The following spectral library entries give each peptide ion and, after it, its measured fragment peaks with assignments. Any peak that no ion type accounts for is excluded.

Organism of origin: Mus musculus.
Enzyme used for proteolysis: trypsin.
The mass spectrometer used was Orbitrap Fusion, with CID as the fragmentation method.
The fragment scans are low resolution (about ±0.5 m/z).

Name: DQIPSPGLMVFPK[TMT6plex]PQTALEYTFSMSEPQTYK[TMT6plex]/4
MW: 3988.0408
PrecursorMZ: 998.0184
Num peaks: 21
357.26 8 b3
358.27 2 b3 iso1
376.39 13 y1
433.61 39 y5²⁺
539.41 11 y2
540.49 4 y2 iso1
640.42 8 y3
641.34 4 y3 iso1
768.44 3 y4
808.36 5 b8
865.47 73 y5
1075.83 3 b18²⁺
1081.40 9 y7
1082.41 6 y7 iso1
1140.34 3 b19²⁺
1211.96 100 y28³⁺
1221.73 4 b20²⁺
1389.30 4 b23²⁺
1454.82 5 b24²⁺
1554.19 8 b26-H2O²⁺ or b26-NH3²⁺
1562.89 42 b26²⁺
Conf.: very strong

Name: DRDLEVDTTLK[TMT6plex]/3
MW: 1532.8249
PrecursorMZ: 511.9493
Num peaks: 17
245.47 3 y2²⁺
295.87 2 y3²⁺
376.41 82 y1
377.44 15 y1 iso1
473.13 13 b8²⁺
489.50 46 y2
490.55 14 y2 iso1
500.30 100 b4
505.97 44 precursor-H2O³⁺
523.57 33 b9²⁺
580.14 91 b10²⁺
590.46 6 y3
591.36 2 y3 iso1
629.30 3 b5
728.24 4 b6
729.27 2 b6 iso1
843.33 3 b7
Conf.: very strong

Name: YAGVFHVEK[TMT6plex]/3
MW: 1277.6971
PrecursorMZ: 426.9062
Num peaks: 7
207.26 14 a2
235.25 14 b2
391.29 2 b4
421.28 3 precursor-H2O³⁺
445.13 11 y5²⁺
523.15 100 y7²⁺
558.67 20 y8²⁺
Conf.: very strong

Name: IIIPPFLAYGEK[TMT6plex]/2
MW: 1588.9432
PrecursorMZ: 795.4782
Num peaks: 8
376.47 3 y1
562.38 3 y3
626.05 100 y9²⁺
682.62 17 y10²⁺
777.49 2 b7-NH3
786.52 4 precursor-H2O²⁺
1250.59 8 y9
1251.64 4 y9 iso1
Conf.: very strong